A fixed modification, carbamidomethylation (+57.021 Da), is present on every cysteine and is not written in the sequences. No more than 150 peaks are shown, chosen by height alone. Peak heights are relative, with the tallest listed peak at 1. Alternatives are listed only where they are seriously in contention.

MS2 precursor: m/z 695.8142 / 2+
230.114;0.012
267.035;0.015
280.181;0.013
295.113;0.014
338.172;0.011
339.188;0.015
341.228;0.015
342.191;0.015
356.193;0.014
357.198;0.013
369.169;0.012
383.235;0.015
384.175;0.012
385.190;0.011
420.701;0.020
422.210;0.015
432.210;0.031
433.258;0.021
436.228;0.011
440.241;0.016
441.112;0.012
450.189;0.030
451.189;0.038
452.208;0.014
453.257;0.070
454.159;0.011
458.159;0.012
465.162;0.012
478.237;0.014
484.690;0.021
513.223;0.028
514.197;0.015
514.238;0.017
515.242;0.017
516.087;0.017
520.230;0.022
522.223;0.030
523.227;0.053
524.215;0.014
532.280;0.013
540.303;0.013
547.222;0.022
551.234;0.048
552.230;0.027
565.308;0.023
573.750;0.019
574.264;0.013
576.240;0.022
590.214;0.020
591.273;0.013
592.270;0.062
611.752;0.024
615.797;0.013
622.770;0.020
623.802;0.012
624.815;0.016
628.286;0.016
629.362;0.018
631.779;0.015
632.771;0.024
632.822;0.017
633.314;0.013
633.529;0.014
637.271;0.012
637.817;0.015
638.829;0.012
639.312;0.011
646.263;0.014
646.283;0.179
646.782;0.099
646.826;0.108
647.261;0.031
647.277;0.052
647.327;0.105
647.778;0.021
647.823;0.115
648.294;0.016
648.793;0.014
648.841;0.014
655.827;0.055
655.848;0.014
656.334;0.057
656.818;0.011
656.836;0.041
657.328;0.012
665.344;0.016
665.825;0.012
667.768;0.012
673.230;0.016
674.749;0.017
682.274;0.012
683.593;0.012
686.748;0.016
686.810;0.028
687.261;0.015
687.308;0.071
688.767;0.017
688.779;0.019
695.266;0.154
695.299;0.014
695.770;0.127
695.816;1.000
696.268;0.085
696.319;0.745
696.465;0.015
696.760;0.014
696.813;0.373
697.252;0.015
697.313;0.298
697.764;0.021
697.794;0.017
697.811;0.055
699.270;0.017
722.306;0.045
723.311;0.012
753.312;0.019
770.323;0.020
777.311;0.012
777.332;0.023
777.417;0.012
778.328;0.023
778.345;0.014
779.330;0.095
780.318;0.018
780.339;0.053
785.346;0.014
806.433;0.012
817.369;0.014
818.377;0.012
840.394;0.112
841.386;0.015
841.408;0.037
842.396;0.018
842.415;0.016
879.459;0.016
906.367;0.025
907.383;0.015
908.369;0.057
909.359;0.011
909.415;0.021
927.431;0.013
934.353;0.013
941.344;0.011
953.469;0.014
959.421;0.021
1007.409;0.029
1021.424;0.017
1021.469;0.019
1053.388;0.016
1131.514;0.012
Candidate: GAVRS[Phospho]PPVDCPR
Estimated confidence: very strong
Formula: C54H92N19O20PS
Calculated mass: 1389.6224 Da
Share of listed intensity explained: 44%
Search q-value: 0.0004
Protein's organism: Homo sapiens
Neutral mass: 1389.614 Da
Order taken from the database: G1-A2, V3-R4, C10-R12
Identified fragments: y7^2 420.70 | y3 432.21 | b5-98 453.26 | y4 547.22 | b5 551.23 | y9-17^2 573.75 | y10-18^2 622.77 | y5-18 628.29 | y10^2 631.78 | y5 646.28 | p-98^2 646.83 | p-98^2 isotope 647.33 | p-98^2 2nd isotope 647.82 | b6 648.29 | p-18^2 686.81 | p-17^2 687.31 | p^2 695.82 | p^2 isotope 696.32 | y7 840.39 | y8-98 909.42 | b9 959.42 | y8 1007.41 | b10-98 1021.47

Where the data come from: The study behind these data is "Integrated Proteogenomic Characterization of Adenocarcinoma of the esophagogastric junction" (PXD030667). The material is from Homo sapiens. Digestion of the proteins employed trypsin. Note that the instrument was autoflex.